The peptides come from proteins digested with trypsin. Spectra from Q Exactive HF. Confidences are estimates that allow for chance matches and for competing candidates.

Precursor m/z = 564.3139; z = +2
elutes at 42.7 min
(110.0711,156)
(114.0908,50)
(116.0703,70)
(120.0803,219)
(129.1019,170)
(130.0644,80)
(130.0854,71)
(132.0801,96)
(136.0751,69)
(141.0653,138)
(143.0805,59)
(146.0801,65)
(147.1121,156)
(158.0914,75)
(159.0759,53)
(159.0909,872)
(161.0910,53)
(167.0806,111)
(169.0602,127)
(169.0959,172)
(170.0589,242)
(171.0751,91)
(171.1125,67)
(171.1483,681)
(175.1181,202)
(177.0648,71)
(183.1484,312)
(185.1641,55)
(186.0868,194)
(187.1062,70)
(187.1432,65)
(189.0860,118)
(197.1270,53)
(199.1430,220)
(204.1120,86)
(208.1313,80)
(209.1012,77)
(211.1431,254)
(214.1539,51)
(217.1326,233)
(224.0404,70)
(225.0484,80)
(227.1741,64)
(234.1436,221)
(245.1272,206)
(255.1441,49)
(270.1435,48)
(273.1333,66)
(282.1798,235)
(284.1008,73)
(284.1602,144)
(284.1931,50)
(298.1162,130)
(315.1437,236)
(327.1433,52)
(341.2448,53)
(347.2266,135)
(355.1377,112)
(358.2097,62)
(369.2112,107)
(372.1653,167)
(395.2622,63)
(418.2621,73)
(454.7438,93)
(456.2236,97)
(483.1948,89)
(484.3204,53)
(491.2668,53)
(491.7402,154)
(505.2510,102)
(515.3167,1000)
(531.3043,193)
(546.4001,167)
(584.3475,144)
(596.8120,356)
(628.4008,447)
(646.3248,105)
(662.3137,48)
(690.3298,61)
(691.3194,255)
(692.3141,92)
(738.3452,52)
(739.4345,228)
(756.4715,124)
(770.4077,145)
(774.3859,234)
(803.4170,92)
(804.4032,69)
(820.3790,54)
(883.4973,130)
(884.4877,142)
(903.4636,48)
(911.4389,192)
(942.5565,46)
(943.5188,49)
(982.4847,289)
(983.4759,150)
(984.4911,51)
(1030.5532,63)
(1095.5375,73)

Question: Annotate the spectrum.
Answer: 129.1019 y(1)-H2O, 130.0854 y(1)-NH3, 147.1121 y(1), 158.0914 a(2), 159.0909 imm(W), 169.0602 b(2)-NH3, 186.0868 b(2), 234.1436 y(2), 282.1798 int. IPA, 347.2266 y(3), 355.1377 b(3)-NH3, 369.2112 int. PALS, 372.1653 b(3), 395.2622 int. IPAL, 418.2621 y(4), 483.1948 b(4)-NH3, 515.3167 y(5), 628.4008 y(6), 739.4345 y(7)-NH3

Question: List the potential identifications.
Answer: ANWQIPALSK, secure, 99%

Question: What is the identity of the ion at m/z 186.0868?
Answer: m/z 186.0868 represents b(2), namely the first 2 residues (AN), charge 1+.

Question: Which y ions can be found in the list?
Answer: y1, y2, y3, y4, y5 and y6.

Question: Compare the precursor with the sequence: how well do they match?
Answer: Calculated m/z 564.3140 implies an error of -0.2 ppm.